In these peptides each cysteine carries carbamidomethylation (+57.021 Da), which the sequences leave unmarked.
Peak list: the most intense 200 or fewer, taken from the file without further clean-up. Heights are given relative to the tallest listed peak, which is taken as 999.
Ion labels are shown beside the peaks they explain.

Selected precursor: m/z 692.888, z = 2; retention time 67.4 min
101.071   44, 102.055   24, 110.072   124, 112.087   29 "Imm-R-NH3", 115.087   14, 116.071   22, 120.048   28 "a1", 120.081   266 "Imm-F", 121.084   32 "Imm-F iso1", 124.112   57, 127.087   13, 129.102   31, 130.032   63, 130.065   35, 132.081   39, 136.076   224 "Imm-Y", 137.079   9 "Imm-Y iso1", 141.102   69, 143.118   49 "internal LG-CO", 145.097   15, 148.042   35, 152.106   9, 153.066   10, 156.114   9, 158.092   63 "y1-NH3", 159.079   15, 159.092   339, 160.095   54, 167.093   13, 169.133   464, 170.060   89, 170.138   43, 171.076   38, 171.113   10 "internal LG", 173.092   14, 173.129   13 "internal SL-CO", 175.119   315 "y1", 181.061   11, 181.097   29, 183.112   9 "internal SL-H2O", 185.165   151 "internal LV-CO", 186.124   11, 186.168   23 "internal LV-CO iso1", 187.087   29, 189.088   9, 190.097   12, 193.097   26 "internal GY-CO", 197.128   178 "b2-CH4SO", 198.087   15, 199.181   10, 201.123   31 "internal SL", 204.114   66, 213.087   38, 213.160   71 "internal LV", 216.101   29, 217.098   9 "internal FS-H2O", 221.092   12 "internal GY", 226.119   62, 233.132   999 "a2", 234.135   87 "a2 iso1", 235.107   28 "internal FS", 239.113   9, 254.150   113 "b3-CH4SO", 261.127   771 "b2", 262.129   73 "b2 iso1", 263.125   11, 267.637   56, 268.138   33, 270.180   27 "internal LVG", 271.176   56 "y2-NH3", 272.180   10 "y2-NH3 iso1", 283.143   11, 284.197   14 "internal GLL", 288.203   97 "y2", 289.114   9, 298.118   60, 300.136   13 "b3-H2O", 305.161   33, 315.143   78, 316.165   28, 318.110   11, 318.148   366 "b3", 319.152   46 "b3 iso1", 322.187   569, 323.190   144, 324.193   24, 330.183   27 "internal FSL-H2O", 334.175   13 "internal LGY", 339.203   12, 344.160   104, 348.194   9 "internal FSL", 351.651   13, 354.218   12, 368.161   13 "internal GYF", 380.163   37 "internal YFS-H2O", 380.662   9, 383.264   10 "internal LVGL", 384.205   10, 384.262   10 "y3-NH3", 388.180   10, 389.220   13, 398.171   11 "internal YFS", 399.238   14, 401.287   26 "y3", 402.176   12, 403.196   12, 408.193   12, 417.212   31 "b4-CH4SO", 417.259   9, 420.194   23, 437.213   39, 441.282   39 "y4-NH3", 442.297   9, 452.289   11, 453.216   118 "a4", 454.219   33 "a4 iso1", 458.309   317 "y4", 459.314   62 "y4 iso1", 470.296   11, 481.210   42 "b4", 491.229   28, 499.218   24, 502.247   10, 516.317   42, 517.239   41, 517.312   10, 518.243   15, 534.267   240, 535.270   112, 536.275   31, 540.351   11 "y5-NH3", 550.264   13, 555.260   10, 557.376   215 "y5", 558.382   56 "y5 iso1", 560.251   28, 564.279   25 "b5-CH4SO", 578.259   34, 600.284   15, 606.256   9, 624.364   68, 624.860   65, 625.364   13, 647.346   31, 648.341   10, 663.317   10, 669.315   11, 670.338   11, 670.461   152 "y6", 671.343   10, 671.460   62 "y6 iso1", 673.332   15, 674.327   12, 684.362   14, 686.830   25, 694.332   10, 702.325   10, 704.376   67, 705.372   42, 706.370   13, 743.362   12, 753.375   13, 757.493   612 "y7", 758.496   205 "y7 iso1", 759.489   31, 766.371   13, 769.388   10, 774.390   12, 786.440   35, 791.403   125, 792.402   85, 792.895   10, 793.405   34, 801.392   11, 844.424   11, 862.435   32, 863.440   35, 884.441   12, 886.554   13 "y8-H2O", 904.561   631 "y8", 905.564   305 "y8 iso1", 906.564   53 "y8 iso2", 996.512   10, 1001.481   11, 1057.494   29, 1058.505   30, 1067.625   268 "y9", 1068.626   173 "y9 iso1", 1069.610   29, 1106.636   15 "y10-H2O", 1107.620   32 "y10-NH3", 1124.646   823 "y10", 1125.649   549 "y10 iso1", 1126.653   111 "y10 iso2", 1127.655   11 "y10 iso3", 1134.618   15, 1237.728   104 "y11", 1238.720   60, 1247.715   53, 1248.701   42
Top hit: M[Oxidation]LGYFSLVGLLR [very high, 99%]
Modifications: oxidation on M1 | Theoretical neutral mass: 1383.7584 Da | Share of listed intensity explained: 64% | Bonds covered: 11 of 11 | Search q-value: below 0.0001 | Protein match: Eukaryotic translation initiation factor 3 subunit L (EIF3L, Q9Y262) | Organism: Homo sapiens

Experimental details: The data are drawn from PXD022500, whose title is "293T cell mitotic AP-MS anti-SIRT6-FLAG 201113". The sample was taken from Homo sapiens. Recorded for this sample: strain: HEK293T; material: cells; treatment: paclitaxel (mitotic arrest); time: mitosis; medium: DMEM with 10% fetal bovine serum; extract: anti-FLAG immunoprecipitation, in-gel digest. Digestion protease: trypsin. Which instrument and fragmentation? Q Exactive HF and HCD.